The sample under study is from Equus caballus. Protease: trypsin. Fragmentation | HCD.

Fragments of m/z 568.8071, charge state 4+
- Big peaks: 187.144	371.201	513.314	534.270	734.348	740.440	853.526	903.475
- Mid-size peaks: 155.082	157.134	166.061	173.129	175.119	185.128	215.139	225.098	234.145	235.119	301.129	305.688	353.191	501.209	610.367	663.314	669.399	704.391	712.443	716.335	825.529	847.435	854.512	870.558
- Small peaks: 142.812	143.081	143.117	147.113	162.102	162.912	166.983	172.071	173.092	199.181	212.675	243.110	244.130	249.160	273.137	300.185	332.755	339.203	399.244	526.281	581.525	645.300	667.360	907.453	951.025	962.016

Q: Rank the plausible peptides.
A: LASRLQALKDGGGASLAEYHSK
Probability: 99%

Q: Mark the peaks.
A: y(1) at 147.113 | a(2) at 157.134 | int. GGG at 172.071 | b(2) at 185.128 | int. HS at 225.098 | y(2) at 234.145 | int. GGGA at 243.110 | int. KD at 244.130 | int. YH-28 at 273.137 | int. YH at 301.129 | y(3)-18 at 353.191 | y(3) at 371.201 | int. AEYH at 501.209 | y(4) at 534.270 | y(5)-18 at 645.300 | y(5) at 663.314 | b(6) at 669.399 | b(15)-18^2 at 704.391 | a(7) at 712.443 | y(6)-18 at 716.335 | y(6) at 734.348 | b(7) at 740.440 | a(8) at 825.529 | y(7) at 847.435 | b(8) at 853.526

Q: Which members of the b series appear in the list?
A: b2, b6, b7 and b8.

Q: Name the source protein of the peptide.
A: Apolipoprotein A-I (APOA1, A0A9L0RR06), residues 182 to 203.